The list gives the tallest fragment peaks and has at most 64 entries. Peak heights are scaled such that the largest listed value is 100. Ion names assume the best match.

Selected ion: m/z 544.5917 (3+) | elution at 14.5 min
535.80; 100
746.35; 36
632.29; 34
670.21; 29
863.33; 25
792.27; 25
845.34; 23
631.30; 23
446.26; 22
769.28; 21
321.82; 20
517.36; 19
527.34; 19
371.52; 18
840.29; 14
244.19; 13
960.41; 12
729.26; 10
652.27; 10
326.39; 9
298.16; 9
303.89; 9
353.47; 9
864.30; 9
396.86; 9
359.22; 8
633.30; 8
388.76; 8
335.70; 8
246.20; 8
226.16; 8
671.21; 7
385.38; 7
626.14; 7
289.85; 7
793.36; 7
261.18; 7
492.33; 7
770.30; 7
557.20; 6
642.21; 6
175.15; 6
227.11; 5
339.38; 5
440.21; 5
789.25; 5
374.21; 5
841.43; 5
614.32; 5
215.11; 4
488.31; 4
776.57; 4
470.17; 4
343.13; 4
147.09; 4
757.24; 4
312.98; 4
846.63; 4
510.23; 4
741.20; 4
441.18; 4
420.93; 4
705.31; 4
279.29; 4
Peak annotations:
m/z 147.09: y1 +K
m/z 261.18: y2 +N
m/z 374.21: y3 +L
m/z 488.31: y4 +N
m/z 632.29: y6 +SG
m/z 792.27: y7 +C(cam)
m/z 396.86: y7^2
m/z 863.33: y8 +A
m/z 557.20: b5
m/z 670.21: b6 +L
m/z 769.28: b7 +V
m/z 840.29: b8 +A
m/z 614.32: y6-H2O
m/z 845.34: y8-H2O
m/z 652.27: b6-H2O
m/z 633.30: y6 M+1
m/z 671.21: b6 M+1
m/z 770.30: b7 M+1
m/z 793.36: y7 M+1
m/z 841.43: b8 M+1
m/z 864.30: y8 M+1
Putative peptide: M(ox)GQHSLVAC(cam)SGNLNK, probability 99%
Elemental formula: C65H110N22O23S2
Mass error: -1.4 ppm
Matched intensity: 35%
Bonds covered: 9 of 14
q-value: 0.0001
Protein: Poly [ADP-ribose] polymerase 2 (PARP2, Q9UGN5)
Protein positions: 157-171
Residues whose order the peaks leave open: M1-S5, S10-G11

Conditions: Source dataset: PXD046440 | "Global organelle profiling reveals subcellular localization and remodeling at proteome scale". The study covers Homo sapiens and Human coronavirus OC43. Recorded for this sample: strain: HEK293; material: cells. Cleaved with trypsin. Fragmentation by HCD; spectra measured on Orbitrap Fusion Lumos. Fragments were measured at unit resolution, so match them within 0.5 m/z.